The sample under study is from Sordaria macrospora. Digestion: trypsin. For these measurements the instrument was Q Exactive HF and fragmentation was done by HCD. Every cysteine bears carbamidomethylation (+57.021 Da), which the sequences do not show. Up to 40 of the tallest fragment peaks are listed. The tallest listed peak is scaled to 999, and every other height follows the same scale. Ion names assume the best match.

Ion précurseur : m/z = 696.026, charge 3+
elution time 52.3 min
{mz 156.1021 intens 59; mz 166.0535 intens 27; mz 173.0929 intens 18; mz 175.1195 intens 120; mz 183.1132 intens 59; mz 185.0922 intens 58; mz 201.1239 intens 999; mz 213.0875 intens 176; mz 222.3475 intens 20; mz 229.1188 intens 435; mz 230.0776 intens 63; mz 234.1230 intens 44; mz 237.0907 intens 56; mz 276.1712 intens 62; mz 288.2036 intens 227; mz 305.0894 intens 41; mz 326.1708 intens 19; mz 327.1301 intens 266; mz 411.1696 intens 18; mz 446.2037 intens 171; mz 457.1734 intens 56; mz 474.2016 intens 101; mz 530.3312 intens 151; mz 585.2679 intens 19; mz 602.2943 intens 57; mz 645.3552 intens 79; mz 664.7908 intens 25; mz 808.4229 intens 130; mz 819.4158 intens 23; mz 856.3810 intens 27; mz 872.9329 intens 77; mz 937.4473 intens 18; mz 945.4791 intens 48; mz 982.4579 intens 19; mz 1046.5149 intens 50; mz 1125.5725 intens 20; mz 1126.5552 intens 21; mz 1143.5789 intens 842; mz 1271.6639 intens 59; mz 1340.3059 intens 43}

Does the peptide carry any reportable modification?
The answer is no.

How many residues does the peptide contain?
Residue count: 17.

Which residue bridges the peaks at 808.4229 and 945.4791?
They sit 137.0562 apart, and that matches histidine (H) (residue mass 137.0589).

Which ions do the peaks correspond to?
y1 +R: 175.12
y2 +I: 288.20
y4 +LE: 530.33
y5 +D: 645.36
y6 +Y: 808.42
y7 +H: 945.48
y8 +T: 1046.51
y9 +P: 1143.58
y10 +K: 1271.66
y14 2+: 872.93
b2 +DI: 229.12
y9-H2O: 1125.57
y9-NH3: 1126.56
a2: 201.12
PD-CO internal: 185.09
PD internal: 213.09
DN internal: 230.08
FK internal: 276.17
LPD internal: 326.17
PDN internal: 327.13
PDNF internal: 474.20
PDNFK internal: 602.29

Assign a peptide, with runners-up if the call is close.
DILPDNFKPTHYDLEIR [99%]

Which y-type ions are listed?
y1, y2, y4, y5, y6, y7, y8, y9, y10 and y14.